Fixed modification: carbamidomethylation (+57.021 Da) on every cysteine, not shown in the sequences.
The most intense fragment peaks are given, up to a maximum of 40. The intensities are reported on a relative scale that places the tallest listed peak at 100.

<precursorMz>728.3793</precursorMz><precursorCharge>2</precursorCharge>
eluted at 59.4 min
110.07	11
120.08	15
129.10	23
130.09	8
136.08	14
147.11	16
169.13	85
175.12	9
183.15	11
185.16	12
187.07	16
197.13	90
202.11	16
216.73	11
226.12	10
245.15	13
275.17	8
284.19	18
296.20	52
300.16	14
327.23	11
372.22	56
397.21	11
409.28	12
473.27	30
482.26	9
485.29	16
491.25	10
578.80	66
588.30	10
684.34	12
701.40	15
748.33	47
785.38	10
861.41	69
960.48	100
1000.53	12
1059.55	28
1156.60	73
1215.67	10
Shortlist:
  ADIPVVICDTPQK [almost certain, 99%]
Formula: C63H106N16O21S | Precursor mass error: +0.1 ppm | Backbone bonds with an ion: 11 of 12 | From protein: Long-chain-fatty-acid--CoA ligase 5 (Acsl5, Q8JZR0) | Residues: 178-190 | Protein's organism: Mus musculus | Measured neutral mass: 1454.744 Da | Order not fixed by the main ion series: A1-D2
Assignments:
y1-H2O+ 129.10
y1-NH3+ 130.09
y1+ 147.11
int PV-CO 169.13
b2+ 187.07
int PV 197.13
int PQ 226.12
y2+ 275.17
int PVV 296.20
b3+ 300.16
y3+ 372.22
int IPVV 409.28
y4+ 473.27
y10++ 578.80
y5+ 588.30
int PVVICD 684.34
y6+ 748.33
y7+ 861.41
y8+ 960.48
y9+ 1059.55
y10+ 1156.60

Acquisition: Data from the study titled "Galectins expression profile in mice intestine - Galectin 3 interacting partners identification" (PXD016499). Sampled organism(s): Mus musculus. Sample details: strain: C57BL/6; material: jejunum enterocytes. Digestion was done with trypsin. Fragmented using HCD.